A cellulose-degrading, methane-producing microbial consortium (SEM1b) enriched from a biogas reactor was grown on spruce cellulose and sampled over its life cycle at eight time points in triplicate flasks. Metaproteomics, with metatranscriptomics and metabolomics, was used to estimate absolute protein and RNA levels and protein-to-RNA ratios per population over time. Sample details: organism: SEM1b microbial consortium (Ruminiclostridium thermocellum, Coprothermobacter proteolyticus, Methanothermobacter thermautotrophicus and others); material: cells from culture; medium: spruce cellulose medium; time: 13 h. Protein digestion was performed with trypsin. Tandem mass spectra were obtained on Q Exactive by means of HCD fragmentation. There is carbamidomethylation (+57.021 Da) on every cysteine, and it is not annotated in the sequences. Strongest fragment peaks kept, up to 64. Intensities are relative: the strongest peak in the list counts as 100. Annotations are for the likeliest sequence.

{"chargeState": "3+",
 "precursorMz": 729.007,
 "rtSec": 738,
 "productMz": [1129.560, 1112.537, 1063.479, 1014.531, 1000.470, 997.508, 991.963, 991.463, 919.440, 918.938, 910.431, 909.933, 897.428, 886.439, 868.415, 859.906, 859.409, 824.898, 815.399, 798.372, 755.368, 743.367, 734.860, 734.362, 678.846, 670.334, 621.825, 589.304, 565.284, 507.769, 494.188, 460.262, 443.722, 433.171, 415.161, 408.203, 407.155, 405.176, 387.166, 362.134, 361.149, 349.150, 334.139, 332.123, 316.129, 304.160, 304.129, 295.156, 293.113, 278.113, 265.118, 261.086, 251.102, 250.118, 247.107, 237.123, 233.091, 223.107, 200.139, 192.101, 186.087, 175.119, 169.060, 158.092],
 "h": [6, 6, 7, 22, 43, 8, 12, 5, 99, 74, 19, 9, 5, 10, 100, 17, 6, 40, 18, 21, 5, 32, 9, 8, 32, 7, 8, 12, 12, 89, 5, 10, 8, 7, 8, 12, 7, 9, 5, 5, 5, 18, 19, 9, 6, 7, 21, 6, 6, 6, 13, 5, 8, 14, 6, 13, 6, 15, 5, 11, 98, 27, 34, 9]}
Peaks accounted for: 158.092 a(2)+, 169.060 b(2)-NH3+, 175.119 y(1)+, 186.087 b(2)+, 200.139 int(KA), 223.107 int(SY-CO), 233.091 int(SY-H2O), 237.123 int(YT-CO), 247.107 int(YT-H2O), 250.118 int(NY-CO), 251.102 int(SY), 265.118 int(YT), 278.113 int(NY), 293.113 int(YE), 295.156 y(4)++, 304.160 y(2)+, 332.123 b(3)-NH3+, 349.150 b(3)+, 407.155 int(YEN), 408.203 y(6)++, 433.171 b(4)-NH3+, 443.722 y(7)++, 460.262 y(3)+, 494.188 int(SYEN), 507.769 y(8)++, 565.284 y(9)++, 589.304 y(4)+, 621.825 y(10)++, 670.334 y(11)-NH3++, 678.846 y(11)++, 734.362 y(12)-H2O++, 734.860 y(12)-NH3++, 743.367 y(12)++, 798.372 y(6)-NH3+, 815.399 y(6)+, 824.898 y(13)++, 859.409 y(14)-H2O++, 859.906 y(14)-NH3++, 868.415 y(14)++, 886.439 y(7)+, 909.933 y(15)-H2O++, 910.431 y(15)-NH3++, 918.938 y(15)++, 919.440 y(15)++ isotope, 991.463 y(16)-H2O++, 991.963 y(16)-NH3++, 997.508 y(8)-NH3+, 1000.470 y(16)++, 1014.531 y(8)+, 1112.537 y(9)-NH3+, 1129.560 y(9)+
Sequence: ANYTSYENIDKAPEERER
Assignment confidence: 90%
Also possible: none close
Molecular formula: C92H141N27O35 | Intensity explained: 91% | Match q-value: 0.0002